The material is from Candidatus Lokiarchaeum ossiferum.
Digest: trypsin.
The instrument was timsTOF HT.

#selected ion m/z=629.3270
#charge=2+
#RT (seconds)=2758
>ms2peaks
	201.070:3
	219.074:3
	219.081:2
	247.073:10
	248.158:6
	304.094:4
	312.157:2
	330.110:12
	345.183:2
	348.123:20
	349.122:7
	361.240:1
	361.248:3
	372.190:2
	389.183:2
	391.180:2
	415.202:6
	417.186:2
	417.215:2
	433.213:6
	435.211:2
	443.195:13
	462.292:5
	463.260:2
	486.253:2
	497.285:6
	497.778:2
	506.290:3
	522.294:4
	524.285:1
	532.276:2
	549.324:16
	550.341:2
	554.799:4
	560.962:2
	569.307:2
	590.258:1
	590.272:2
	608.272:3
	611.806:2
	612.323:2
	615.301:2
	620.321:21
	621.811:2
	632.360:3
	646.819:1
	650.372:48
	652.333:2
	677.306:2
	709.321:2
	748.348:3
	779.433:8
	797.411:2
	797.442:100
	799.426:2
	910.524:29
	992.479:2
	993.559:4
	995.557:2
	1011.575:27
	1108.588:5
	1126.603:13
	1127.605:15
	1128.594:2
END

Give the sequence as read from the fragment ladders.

The precursor has m/z 629.3270 and charge 2+, which gives a neutral mass of 1256.639 Da.

The y ions, taken from the C-terminus, build up from water plus a proton (19.018):
y2 248.158: +229.140 = tentatively K + T, order unknown
y3 361.248: +113.090 = L/I
y4 462.292: +101.044 = T
y5 549.324: +87.032 = S
y6 650.372: +101.048 = T
y7 797.442: +147.070 = F
y8 910.524: +113.082 = L/I
y9 1011.575: +101.051 = T
y10 1126.603: +115.028 = D
Last y ion to whole peptide (MH+): 131.04 = M

b ions read from the N-terminal end; the starting point is a proton (1.007):
b2 247.073: +246.066 = tentatively D + M, order unknown
b3 348.123: +101.050 = T
b5 608.272: +260.149 = tentatively F + L/I, order unknown
b6 709.321: +101.049 = T

What the steps support is MDTLFTSTL<229.140>; they leave the rest open. Mass does not tell L from I, so L stands for either.

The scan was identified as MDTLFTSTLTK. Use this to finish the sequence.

229.140 = TK (calculated 229.143)
Whole peptide: calculated 1256.632 Da, measured 1256.639.

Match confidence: secure, 99%
Peak annotations:
- 219.08: a2
- 247.07: b2
- 248.16: y2
- 330.11: b3-H2O
- 348.12: b3
- 361.25: y3
- 443.20: b4-H2O
- 462.29: y4
- 497.29: y9-H2O++
- 497.78: y9-NH3++
- 506.29: y9++
- 549.32: y5
- 554.80: y10-H2O++
- 590.26: b5-H2O
- 608.27: b5
- 620.32: precursor-H2O++
- 632.36: y6-H2O
- 650.37: y6
- 709.32: b6
- 779.43: y7-H2O
- 797.44: y7
- 910.52: y8
- 992.48: b9-H2O
- 993.56: y9-H2O
- 1011.58: y9
- 1108.59: y10-H2O
- 1126.60: y10
- 1127.61: y10 M+1